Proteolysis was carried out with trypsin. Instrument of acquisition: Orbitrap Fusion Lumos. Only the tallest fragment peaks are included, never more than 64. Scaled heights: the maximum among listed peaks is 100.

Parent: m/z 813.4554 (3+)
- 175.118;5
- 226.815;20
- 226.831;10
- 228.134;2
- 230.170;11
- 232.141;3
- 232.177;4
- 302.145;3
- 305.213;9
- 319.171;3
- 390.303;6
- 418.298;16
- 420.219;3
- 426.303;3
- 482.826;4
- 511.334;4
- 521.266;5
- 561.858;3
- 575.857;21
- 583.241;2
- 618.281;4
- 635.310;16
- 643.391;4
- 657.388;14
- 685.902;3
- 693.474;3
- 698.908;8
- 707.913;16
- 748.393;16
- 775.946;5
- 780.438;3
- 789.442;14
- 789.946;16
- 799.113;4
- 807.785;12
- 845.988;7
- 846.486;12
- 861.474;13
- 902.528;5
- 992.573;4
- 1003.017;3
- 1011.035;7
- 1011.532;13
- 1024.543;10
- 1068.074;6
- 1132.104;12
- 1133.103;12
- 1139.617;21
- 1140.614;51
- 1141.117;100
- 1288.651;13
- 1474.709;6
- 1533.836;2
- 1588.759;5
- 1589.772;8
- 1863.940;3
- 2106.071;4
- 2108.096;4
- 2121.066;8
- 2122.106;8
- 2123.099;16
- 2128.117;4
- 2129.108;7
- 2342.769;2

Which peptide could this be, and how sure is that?
[+304.2071]-IK[+304.2071]NGEYTYIINTTSGR - 0.99

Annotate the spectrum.
175.118: y1, 232.141: y2, 302.145: y3-NH3, 305.213: whole tag, 319.171: y3, 390.303: a1, 418.298: b1, 420.219: y4, 482.826: b3^2, 511.334: b4^2, 521.266: y5, 575.857: b5^2, 618.281: y6-NH3, 635.310: y6, 657.388: b6^2, 698.908: b7-H2O^2, 707.913: b7^2, 748.393: y7, 780.438: b8-H2O^2, 789.442: b8^2, 789.946: b8^2+i, 807.785: parent-NH3^3, 845.988: b9^2, 846.486: b9^2+i, 861.474: y8, 902.528: b10^2, 1011.035: y15^2, 1011.532: y15^2+i, 1024.543: y9, 1288.651: y11, 1474.709: y13, 1588.759: y14, 1589.772: y14+i